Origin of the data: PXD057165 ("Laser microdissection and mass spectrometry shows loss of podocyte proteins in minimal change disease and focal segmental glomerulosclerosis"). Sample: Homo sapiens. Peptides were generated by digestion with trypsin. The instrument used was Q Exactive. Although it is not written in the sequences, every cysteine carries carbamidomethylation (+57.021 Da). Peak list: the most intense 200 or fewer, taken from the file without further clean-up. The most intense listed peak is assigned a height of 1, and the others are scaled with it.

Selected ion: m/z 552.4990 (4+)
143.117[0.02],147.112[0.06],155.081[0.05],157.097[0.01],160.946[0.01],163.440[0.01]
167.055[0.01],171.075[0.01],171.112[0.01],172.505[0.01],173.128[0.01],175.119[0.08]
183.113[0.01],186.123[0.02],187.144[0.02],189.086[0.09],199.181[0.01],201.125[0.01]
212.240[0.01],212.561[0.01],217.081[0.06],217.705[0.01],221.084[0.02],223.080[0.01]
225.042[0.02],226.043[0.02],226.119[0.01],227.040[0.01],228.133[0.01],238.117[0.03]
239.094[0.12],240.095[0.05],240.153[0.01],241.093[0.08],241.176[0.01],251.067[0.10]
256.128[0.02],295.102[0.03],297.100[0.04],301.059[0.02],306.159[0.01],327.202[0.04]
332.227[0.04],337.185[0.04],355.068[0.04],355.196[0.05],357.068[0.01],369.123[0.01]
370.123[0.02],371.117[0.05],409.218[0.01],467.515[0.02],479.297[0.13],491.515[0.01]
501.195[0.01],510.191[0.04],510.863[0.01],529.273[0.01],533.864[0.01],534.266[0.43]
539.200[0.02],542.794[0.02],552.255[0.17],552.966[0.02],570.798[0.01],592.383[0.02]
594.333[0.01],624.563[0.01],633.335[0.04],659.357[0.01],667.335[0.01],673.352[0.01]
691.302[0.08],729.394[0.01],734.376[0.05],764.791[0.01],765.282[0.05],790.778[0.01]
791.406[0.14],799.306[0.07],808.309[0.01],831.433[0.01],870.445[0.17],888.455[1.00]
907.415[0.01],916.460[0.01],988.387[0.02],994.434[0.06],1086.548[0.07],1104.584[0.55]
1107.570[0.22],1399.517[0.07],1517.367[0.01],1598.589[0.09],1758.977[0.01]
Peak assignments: 147.112 -> y1 +K, 332.227 -> y3 +GK, 479.297 -> y4 +F, 240.153 -> y4++, 592.383 -> y5 +L, 691.302 -> b5, 988.387 -> b7 +CH, 1399.517 -> b10 +HCN, 764.791 -> b11++ +E, 510.191 -> b11+++, 808.309 -> b12++ +S, 539.200 -> b12+++, 1598.589 -> b12-NH3, 799.306 -> b12-H2O++
Possible sequences:
1. (+42.01)-TERFDCHHCNESLFGKK, probability 90%
Modified residues: acetylation on the N-terminus | Molecular formula: C93H139N29O30S2 | Calculated mass: 2205.9684 Da | Precursor error: -0.7 ppm | Intensity explained: 13% | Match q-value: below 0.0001 | Protein: Four and a half LIM domains protein 2 (FHL2, Q14192) | Organism: Homo sapiens | Observed mass: 2205.967 Da